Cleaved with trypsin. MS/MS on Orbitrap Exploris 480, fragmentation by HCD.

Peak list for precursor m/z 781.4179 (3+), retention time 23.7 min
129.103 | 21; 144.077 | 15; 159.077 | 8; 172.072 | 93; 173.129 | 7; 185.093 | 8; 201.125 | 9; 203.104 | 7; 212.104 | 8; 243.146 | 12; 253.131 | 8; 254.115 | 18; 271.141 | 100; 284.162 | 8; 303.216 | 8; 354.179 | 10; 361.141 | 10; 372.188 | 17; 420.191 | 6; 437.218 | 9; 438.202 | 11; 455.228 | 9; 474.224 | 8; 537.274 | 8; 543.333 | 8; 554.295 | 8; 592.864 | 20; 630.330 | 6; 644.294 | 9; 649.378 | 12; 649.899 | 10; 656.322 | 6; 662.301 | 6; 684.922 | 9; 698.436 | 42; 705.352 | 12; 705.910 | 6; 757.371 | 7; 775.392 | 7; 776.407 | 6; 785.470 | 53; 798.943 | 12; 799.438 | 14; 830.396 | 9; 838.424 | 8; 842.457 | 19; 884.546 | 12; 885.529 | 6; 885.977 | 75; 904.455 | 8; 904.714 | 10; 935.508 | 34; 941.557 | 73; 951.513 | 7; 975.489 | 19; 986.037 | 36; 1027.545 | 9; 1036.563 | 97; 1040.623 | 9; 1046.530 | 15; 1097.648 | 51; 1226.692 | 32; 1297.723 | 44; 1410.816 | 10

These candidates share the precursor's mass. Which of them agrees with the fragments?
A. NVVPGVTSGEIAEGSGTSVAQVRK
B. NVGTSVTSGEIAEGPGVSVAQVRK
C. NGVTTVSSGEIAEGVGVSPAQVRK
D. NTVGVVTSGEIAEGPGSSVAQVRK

C, that is, NGVTTVSSGEIAEGVGVSPAQVRK.

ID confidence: near certain, 99%
Identified fragments:
129.103,y1-H2O
144.077,a2
172.072,b2
173.129,internal-VT-CO
185.093,internal-SP
201.125,internal-VT
203.104,internal-TT
243.146,a3
253.131,b3-H2O
254.115,b3-NH3
271.141,b3
284.162,internal-VSP
303.216,y2
354.179,b4-H2O
372.188,b4
455.228,b5-H2O
554.295,b6-H2O
698.436,y6
705.910,y14(2+)
785.470,y7
798.943,y16(2+)
799.438,y16(2+) M+1
842.457,y17(2+)
884.546,y8
885.977,y18(2+)
935.508,y19(2+)
941.557,y9
986.037,y20(2+)
1027.545,y21-H2O(2+)
1036.563,y21(2+)
1040.623,y10
1097.648,y11
1226.692,y12
1297.723,y13
1410.816,y14